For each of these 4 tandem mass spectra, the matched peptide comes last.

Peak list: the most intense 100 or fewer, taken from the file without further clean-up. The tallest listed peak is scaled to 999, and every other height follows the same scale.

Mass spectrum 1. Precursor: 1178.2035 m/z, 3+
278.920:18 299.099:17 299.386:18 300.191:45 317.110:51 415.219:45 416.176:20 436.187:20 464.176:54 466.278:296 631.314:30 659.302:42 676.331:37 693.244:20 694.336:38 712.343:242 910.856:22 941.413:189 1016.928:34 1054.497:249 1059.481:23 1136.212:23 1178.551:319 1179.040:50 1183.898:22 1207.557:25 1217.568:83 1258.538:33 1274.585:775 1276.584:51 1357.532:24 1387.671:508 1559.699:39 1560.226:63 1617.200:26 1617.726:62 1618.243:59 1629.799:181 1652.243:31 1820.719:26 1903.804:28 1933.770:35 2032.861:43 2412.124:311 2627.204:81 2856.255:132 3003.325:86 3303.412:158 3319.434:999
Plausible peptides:
- VISDNFNDTDYRFSNDEILGYLNDMDRYK	90%
Monoisotopic mass: 3531.5889 Da | Explained intensity: 60% | Bonds covered: 13 of 28 | From protein: Uncharacterized protein (NVIE_012480, A0A060HPL3)
Fragment assignments: 299.10 int. SDN-H2O, 300.19 b3, 317.11 int. SDN, 415.22 b4, 464.18 int. SDNF, 466.28 y3, 659.30 b6-NH3, 676.33 b6, 694.34 y11++, 712.34 y5, 941.41 y7, 1016.93 b17++, 1054.50 y8, 1217.57 y9, 1274.59 y10, 1387.67 y11, 1559.70 y25++, 1617.20 y26++, 1629.80 y13, 1903.80 b16, 2032.86 b17, 2412.12 y19, 3303.41 y27-NH3

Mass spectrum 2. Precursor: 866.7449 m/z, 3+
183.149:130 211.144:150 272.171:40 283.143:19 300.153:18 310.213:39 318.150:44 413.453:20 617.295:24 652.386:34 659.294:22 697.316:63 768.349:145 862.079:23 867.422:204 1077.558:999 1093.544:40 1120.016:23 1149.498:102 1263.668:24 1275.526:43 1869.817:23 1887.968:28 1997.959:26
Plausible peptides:
- LGM[+15.9949]IADKC[+57.0215]DEWSVPLVAMMYPR	90%
Monoisotopic mass: 2597.2150 Da | Explained intensity: 79% | Bonds covered: 8 of 21 | From protein: 2-amino-3,7-dideoxy-D-threo-hept-6-ulosonate synthase (aroGFH, A0A060HNK9)
Fragment assignments: 183.15 int. PL-CO, 211.14 int. PL, 272.17 y2, 300.15 int. IAD, 310.21 int. VPL, 318.15 b3, 617.30 b6, 659.29 b11-H2O++, 697.32 y5, 768.35 y6, 1077.56 y9, 1149.50 b10, 1263.67 y11

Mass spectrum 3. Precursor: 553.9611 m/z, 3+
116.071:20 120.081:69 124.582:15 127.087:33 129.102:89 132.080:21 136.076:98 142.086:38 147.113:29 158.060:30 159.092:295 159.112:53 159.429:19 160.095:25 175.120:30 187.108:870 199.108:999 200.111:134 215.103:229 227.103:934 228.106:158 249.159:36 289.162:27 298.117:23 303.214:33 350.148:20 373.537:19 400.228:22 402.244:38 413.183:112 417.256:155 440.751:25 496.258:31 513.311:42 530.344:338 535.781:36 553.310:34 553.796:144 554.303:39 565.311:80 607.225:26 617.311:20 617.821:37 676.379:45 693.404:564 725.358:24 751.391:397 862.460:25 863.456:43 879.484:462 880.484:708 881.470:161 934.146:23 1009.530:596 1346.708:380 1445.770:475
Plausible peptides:
- DVVLYPRDTDRLTP	90%
Monoisotopic mass: 1658.8628 Da | Explained intensity: 35% | Bonds covered: 5 of 13 | From protein: Aspartate--tRNA(Asp) ligase (aspS1, A0A060HLS2)
Fragment assignments: 116.07 y1, 136.08 imm. Y, 187.11 a2, 199.11 y2-H2O, 200.11 y2-H2O isotope, 215.10 b2, 535.78 y9++, 617.31 y10++, 1346.71 y11, 1445.77 y12

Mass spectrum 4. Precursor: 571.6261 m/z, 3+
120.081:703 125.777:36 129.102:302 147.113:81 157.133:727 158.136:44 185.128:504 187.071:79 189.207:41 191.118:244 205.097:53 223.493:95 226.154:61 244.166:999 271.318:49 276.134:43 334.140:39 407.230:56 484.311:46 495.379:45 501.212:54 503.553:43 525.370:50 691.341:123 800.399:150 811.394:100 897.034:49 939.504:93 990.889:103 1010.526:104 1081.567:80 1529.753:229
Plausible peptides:
- IAFGENAAKEFQYPK	99%
Monoisotopic mass: 1711.8570 Da | Explained intensity: 80% | Bonds covered: 10 of 14 | From protein: Putative iron-containing alcohol dehydrogenase (NVIE_027580, A0A060HPH1)
Fragment assignments: 120.08 imm. F, 129.10 y1-H2O, 147.11 y1, 157.13 a2, 158.14 a2 isotope, 185.13 b2, 187.07 int. GE, 205.10 int. FG, 226.15 y2-H2O, 244.17 y2, 276.13 int. FQ, 334.14 int. FGE, 407.23 y3, 691.34 y12++, 800.40 y14++, 811.39 y6, 939.50 y7, 1010.53 y8, 1081.57 y9

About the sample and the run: Species: Nitrososphaera viennensis EN76. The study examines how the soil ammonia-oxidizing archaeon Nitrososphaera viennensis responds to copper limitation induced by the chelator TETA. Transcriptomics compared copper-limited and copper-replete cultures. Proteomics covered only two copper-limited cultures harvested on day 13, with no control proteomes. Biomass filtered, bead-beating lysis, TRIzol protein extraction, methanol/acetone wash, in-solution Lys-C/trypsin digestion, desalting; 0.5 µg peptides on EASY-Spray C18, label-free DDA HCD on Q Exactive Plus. Digestion protease: trypsin. Instrument | Q Exactive Plus. Fragments with a clear isotope pattern were recalculated as singly charged ions.